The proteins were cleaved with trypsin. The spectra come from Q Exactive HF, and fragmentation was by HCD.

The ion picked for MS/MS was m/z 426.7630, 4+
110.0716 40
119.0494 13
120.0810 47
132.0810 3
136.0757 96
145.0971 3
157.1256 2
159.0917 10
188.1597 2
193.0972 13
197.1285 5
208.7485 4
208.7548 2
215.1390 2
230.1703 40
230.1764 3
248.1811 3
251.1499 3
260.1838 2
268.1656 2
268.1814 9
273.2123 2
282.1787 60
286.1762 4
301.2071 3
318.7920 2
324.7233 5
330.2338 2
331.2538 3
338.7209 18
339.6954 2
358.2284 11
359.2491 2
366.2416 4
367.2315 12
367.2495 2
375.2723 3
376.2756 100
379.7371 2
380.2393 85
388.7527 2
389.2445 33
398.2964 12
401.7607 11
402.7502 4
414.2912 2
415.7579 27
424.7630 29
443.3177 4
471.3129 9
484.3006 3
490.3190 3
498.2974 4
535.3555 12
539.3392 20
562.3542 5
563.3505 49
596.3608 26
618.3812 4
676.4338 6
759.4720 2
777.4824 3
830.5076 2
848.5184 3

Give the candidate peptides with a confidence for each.
[+229.1629]-PVHLTAFLGYK[+229.1629]
P(correct): 99%

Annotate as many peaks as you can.
376.2756 y1+, 539.3392 y2+, 596.3608 y3+, 286.1762 y8++++, 563.3505 b3+, 282.1787 b3++, 676.4338 b4+, 338.7209 b4++, 777.4824 b5+, 389.2445 b5++, 848.5184 b6+, 424.7630 b6++, 498.2974 b7++, 359.2491 y1-NH3+, 759.4720 b5-H2O+, 380.2393 b5-H2O++, 830.5076 b6-H2O+, 415.7579 b6-H2O++, 398.2964 a2+, 535.3555 a3+, 197.1285 int(LT-H2O), 215.1390 int(LT), 251.1499 int(HL), 110.0716 imm H, 120.0810 imm F, 136.0757 imm Y, 230.1703 whole tag